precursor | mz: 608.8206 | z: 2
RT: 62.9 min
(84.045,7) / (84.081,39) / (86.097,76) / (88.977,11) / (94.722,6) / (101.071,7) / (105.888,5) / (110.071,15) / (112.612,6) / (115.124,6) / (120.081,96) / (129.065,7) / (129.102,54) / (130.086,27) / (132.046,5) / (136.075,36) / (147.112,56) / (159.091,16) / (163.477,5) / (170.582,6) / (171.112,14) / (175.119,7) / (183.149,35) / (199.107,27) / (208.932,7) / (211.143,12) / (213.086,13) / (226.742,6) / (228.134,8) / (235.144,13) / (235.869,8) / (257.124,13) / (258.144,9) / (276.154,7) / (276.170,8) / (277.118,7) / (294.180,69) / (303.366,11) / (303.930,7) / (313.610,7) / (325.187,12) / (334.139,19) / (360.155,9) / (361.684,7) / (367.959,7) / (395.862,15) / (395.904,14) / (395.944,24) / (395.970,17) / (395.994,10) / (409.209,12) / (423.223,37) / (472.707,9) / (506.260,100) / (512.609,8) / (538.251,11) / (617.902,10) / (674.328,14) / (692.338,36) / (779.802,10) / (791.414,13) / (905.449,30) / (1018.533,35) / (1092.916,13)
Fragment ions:
y1: 147.112
y2: 294.180
y3: 409.209
y4: 506.260
y5: 692.338
y6: 791.414
y7: 905.449
y8: 1018.533
b2: 199.107
y1-18: 129.102
y1-17: 130.086
y2-18: 276.170
y5-18: 674.328
a2: 171.112
int. PL-28: 183.149
int. PL: 211.143
int. PD: 213.086
int. LN: 228.134
int. PLN: 325.187
int. PDF: 360.155
imm. K-17: 84.081
imm. L/I: 86.097
imm. F: 120.081
imm. W: 159.091
Assignment: TPLNVWPDFK (confident, 99%)
PTMs: none | Chemical formula: C59H85N13O15 | Mass error: -1.8 ppm | Intensity explained: 65% | Backbone bonds with an ion: 8 of 9 | Observed mass: 1215.627 Da

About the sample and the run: The sample under study is from Schistosoma mansoni. Sample conditions: material: esophageal fragment of adult worm; time: adult, 45 days after mouse infection. Proteins were subjected to digestion with trypsin. Measured on Q Exactive HF.